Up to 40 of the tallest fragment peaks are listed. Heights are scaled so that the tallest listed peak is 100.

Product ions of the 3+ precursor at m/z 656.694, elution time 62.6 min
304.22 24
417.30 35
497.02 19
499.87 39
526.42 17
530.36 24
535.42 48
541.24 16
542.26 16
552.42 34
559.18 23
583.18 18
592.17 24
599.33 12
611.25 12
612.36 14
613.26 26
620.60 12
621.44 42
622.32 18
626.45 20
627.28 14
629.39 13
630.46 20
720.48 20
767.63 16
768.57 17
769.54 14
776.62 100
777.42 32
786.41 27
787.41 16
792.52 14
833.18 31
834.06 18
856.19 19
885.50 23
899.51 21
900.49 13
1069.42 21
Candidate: [Carbamidomethyl]-LSEATPATGLALQQLLER [tentative, 55%]; or LSE[Carbamidomethyl]ATPATGLALQQLLER [speculative, 10%]
These differ only in where the modification sits.
Annotation, assuming the first:
304.22 24 y2
417.30 35 y3
497.02 19 unknown
499.87 39 b10^2
526.42 17 b11-18^2
530.36 24 y4
535.42 48 b11^2
541.24 16 b5-18
542.26 16 unknown
552.42 34 unknown
559.18 23 b5
583.18 18 unknown
592.17 24 b12^2
599.33 12 unknown
611.25 12 unknown
612.36 14 unknown
613.26 26 unknown
620.60 12 unknown
621.44 42 y11^2
622.32 18 unknown
626.45 20 unknown
627.28 14 unknown
629.39 13 unknown
630.46 20 unknown
720.48 20 unknown
767.63 16 b15-18^2
768.57 17 unknown
769.54 14 unknown
776.62 100 b15^2
777.42 32 unknown
786.41 27 y6
787.41 16 y6+i
792.52 14 unknown
833.18 31 b16^2
834.06 18 unknown
856.19 19 y16^2
885.50 23 b9
899.51 21 y7 or y17^2
900.49 13 unknown
1069.42 21 b11

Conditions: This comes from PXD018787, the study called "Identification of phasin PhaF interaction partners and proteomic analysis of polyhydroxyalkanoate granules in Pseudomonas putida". The sample originates from Pseudomonas putida KT2440. The sample: strain: KT2440; material: PHA granules; medium: M63 nitrogen-limited minimal medium with 15 mM sodium octanoate; time: 24 hours; extract: sucrose gradient granule isolation. Protease: trypsin. Spectra were acquired by CID fragmentation; the instrument was LTQ Orbitrap Velos. Fragment tolerance: 0.5 m/z.